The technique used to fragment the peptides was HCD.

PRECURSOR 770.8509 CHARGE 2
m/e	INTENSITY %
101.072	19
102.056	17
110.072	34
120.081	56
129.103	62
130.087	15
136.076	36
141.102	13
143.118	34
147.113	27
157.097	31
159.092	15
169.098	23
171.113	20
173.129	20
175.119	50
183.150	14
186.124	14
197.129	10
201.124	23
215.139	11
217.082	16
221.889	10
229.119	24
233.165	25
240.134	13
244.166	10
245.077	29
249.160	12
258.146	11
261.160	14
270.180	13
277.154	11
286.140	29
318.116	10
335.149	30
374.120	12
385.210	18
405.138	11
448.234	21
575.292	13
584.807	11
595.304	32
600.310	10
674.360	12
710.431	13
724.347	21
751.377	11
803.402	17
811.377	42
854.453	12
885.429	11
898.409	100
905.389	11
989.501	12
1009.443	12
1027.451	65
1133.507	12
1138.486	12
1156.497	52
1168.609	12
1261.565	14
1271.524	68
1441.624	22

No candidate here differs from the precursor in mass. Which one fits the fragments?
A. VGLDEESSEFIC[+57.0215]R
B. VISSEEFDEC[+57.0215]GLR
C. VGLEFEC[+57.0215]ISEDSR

A.

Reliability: 0.99
Identified fragments: y1 at 175.119, y2 at 335.149, y3 at 448.234, y4 at 595.304, y5 at 724.347, y6 at 811.377, y7 at 898.409, y8 at 1027.451, y9 at 1156.497, y10 at 1271.524, y12 at 1441.624, b2 at 157.097, b3 at 270.180, b4 at 385.210, y8-H2O at 1009.443, y9-H2O at 1138.486, a2 at 129.103, internal-GL-CO at 143.118, internal-GL at 171.113, internal-LD-CO at 201.124, internal-ES at 217.082, internal-LD at 229.119, internal-FI-CO at 233.165, internal-DE at 245.077, internal-FI at 261.160, internal-GLD at 286.140, internal-DEE at 374.120, imm(E) at 102.056, imm(F) at 120.081